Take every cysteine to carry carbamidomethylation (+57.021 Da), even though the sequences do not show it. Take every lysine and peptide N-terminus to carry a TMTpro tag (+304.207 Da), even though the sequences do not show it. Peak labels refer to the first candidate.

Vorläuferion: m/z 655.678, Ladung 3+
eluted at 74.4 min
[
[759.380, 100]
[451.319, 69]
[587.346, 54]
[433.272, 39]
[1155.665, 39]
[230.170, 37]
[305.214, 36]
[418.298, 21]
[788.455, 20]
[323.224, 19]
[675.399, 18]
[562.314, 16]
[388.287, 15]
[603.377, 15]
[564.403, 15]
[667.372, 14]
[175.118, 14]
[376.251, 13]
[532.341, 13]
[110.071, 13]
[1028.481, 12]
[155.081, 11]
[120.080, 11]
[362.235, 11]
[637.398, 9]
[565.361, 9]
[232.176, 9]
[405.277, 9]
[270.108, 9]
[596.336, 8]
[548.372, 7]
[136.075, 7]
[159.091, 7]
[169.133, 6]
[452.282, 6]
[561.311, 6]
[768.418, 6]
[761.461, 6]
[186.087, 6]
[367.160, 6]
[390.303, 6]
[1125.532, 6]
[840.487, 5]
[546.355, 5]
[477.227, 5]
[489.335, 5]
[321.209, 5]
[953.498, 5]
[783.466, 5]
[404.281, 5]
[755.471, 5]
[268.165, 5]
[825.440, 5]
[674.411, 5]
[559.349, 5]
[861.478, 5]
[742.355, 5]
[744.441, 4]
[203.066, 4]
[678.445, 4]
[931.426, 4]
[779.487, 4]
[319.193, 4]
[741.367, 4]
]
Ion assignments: 175.118: y1, 759.380: y7, 931.426: y9, 1028.481: y10, 1125.532: y11, 362.235: b1, 433.272: b2, 587.346: b4, 783.466: b6, 840.487: b7, 741.367: y7-H2O, 742.355: y7-NH3, 405.277: a2, 559.349: a4, 755.471: a6, 268.165: internal-PGL, 270.108: internal-PGD, 367.160: internal-PPGD, 305.214: tag ion
Match: GAPGPVGPPGDPGLMGER
Assignment confidence: confident
Modified residues: only the fixed ones; Explained intensity: 39%; Bonds covered: 9 of 17; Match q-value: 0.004; Protein's organism: Mus musculus

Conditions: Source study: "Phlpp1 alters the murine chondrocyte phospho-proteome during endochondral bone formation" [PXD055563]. organism=Mus musculus. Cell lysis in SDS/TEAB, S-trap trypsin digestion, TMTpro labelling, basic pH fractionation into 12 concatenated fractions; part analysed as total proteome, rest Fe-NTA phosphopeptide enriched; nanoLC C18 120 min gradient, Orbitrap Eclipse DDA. Experimental condition: material: chondrocytes; extract: total protein (unenriched); fraction: 09. The digest was prepared with trypsin.